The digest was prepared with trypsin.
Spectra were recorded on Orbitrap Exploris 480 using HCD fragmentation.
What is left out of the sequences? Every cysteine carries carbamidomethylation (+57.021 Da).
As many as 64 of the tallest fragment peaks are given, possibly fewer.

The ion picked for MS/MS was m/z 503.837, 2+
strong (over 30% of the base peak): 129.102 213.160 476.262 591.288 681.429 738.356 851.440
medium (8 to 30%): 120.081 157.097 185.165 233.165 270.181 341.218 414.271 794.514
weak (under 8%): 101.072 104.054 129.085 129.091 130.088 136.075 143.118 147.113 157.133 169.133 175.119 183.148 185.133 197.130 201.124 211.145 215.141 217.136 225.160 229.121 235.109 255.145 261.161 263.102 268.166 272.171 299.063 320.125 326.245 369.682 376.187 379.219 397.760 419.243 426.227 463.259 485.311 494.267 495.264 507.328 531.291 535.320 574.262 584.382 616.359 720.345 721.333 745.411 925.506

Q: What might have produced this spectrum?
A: LVIPVAPGLK
Conf.: confident

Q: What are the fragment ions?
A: y_1+ +K at 147.113, y_4+ +PGL at 414.271, y_5+ +A at 485.311, y_6+ +V at 584.382, y_7+ +P at 681.429, y_7++ at 341.218, y_8+ +I at 794.514, y_8++ at 397.760, b_2+ +LV at 213.160, b_3+ +I at 326.245, y_1-H2O+ at 129.102, y_1-NH3+ at 130.088, a_2+ at 185.165, internal-PVA at 268.166, internal-PVAPGL at 535.320
Probably mixed in: GVIFDGFPR (2+), giving b_2+ at 157.097, y_1+ at 175.119, b_3+ at 270.181, y_2+ at 272.171, y_3+ at 419.243, y_4+ at 476.262, y_5+ at 591.288, y_6+ at 738.356, y_7+ at 851.440